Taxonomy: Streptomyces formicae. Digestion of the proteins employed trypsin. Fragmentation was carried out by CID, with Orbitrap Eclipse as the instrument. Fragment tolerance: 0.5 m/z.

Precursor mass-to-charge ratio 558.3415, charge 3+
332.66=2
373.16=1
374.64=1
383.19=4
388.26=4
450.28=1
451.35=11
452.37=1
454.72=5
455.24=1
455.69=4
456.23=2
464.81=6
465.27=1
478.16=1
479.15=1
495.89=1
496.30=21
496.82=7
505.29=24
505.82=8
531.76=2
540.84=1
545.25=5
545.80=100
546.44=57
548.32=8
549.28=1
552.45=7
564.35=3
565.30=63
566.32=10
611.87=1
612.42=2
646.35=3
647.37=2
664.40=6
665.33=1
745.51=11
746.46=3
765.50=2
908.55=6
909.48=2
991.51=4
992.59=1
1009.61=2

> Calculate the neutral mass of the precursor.
It comes to 1672.003 Da, via (m/z − 1.00728) × 3.

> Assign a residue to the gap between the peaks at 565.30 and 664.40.
The residue matching the gap of 99.10 is valine (V), residue mass 99.07.

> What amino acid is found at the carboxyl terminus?
Lysine, i.e. K.

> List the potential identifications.
[TMTpro]-DLLVYTVNK[TMTpro]
Estimated confidence: 0.99

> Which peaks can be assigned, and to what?
545.80 [b7-18^2], 565.30 [y2], 505.29 [a2 or b6^2], 496.30 [b6-18^2], 745.51 [b4], 451.35 [y1], 566.32 [y2 13C], 548.32 [y2-17], 664.40 [y3], 464.81 [y5^2], 908.55 [b5], 454.72 [b5^2], 383.19 [y4^2], 746.46 [b4 13C], 765.50 [y4], 332.66 [y3^2], 1009.61 [b6], 909.48 [b5 13C], 549.28 [y2-17 13C], 452.37 [y1 13C], 665.33 [y3 13C]

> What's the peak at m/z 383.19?
Peak m/z 383.19 -> y4^2: the last 4 residues (TVNK), charge 2+.

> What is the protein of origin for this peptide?
Amine oxidase (KY5_6313, A0A291QHY4), residues 187 to 195.